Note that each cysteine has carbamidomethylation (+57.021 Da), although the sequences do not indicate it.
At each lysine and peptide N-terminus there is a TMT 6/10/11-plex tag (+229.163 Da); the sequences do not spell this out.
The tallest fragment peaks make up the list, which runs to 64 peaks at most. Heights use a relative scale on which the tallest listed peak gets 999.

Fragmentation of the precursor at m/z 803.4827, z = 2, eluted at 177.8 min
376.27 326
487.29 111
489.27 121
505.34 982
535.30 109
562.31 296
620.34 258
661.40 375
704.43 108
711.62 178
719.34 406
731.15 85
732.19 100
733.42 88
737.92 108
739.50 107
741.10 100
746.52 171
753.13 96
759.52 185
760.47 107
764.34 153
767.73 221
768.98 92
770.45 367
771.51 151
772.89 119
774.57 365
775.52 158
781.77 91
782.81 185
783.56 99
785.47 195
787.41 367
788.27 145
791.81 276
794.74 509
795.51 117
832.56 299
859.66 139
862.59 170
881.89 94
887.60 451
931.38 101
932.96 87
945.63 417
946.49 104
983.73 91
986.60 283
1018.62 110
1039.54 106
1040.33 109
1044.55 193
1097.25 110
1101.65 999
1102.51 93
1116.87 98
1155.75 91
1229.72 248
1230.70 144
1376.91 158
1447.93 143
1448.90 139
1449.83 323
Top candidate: FGQVLLVDEK
ID confidence: confident
Modified residues: only the fixed ones; Explained intensity: 53%; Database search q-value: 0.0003; Neutral mass: 1604.951 Da; Order taken from the database: G2-Q3
Assigned peaks:
y1	376.27
y2	505.34
y3	620.34
y4	719.34
y5	832.56
y6	945.63
y7	1044.55
y9	1229.72
b3	562.31
b4	661.40
b5	774.57
b6	887.60
b7	986.60
b8	1101.65
y2-H2O	487.29
a5	746.52
precursor-H2O(2+)	794.74
b5 isotope	775.52
y6 isotope	946.49
b8 isotope	1102.51

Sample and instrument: The sample is from Rattus norvegicus. The sample: strain: Han Wistar (RjHan:WI); time: 12 weeks on diet; diet: CDAA and CSAA animals mixed in one TMT plex. Proteins were digested with trypsin. Spectra were acquired by CID fragmentation; the instrument was Orbitrap Fusion Lumos. Low-resolution MS/MS; allow 0.5 m/z on fragment masses.